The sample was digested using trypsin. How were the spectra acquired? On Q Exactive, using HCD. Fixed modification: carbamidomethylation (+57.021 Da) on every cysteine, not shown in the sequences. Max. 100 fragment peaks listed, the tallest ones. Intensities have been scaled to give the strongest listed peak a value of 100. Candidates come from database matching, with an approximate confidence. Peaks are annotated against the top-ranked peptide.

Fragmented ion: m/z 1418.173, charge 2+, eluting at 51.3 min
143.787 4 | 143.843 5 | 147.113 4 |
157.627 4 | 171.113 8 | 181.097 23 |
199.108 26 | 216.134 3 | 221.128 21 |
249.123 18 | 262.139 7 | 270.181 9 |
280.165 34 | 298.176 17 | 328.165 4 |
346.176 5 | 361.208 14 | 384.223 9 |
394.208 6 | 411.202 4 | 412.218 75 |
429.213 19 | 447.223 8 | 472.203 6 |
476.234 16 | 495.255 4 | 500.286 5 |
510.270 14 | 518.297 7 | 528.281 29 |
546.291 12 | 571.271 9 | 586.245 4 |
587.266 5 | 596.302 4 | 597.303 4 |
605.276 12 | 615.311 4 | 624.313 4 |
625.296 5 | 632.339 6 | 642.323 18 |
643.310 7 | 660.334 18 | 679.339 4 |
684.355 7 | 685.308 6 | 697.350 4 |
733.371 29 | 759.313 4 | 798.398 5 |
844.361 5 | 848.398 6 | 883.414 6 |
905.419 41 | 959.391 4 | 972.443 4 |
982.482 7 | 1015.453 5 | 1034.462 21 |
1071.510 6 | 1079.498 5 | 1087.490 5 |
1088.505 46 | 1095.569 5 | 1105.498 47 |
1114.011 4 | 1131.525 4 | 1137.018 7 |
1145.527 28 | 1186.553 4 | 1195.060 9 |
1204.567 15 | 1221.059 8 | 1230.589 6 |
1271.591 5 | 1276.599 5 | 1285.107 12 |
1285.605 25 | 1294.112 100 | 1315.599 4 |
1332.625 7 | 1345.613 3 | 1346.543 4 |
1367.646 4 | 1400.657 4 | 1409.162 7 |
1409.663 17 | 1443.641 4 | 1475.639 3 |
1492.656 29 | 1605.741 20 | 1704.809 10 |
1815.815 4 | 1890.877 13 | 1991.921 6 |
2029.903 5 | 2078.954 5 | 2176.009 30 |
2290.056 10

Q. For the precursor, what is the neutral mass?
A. 2834.331 Da, calculated as (m/z − 1.00728) × 2.

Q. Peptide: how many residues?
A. 26 residues in total.

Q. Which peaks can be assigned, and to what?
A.
147.113	y1
262.139	y2
361.208	y3
476.234	y4
605.276	y5
733.371	y6
848.398	y7
905.419	y8
1034.462	y9
1105.498	y10
1204.567	y11
1332.625	y12
1492.656	y13
1605.741	y14
1704.809	y15
1890.877	y17
1991.921	y18
2078.954	y19
2176.009	y20
1088.505	y20++
2290.056	y21
1145.527	y21++
1195.060	y22++
1294.112	y24++
1367.646	y25++
249.123	b2
346.176	b3
447.223	b4
546.291	b5
660.334	b6
1131.525	b11
1230.589	b12
587.266	y5-H2O
1087.490	y10-H2O
1186.553	y11-H2O
1315.599	y12-NH3
1475.639	y13-NH3
1079.498	y20-H2O++
1137.018	y21-NH3++
1285.107	y24-H2O++
1285.605	y24-NH3++
328.165	b3-H2O
429.213	b4-H2O
528.281	b5-H2O
642.323	b6-H2O
643.310	b6-NH3
221.128	a2
518.297	a5
632.339	a6
1409.162	parent-H2O++
1409.663	parent-NH3++
171.113	VA internal
181.097	PT-H2O internal
199.108	PT internal
280.165	PTV-H2O internal
298.176	PTV internal
412.218	PTVN internal
472.203	PSTGE internal
571.271	PSTGEV internal
596.302	PTVNPS internal

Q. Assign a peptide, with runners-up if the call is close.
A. TFPTVNPSTGEVICQVAEGDKEDVDK, probability 99%

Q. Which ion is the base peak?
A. The identity of the m/z 1294.112 peak is y24++: the last 24 residues (PTVNPSTGEVICQVAEGDKEDVDK), charge 2+.

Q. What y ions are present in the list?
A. y1, y2, y3, y4, y5, y6, y7, y8, y9, y10, y11, y12, y13, y14, y15, y17, y18, y19, y20, y21, y22, y24 and y25.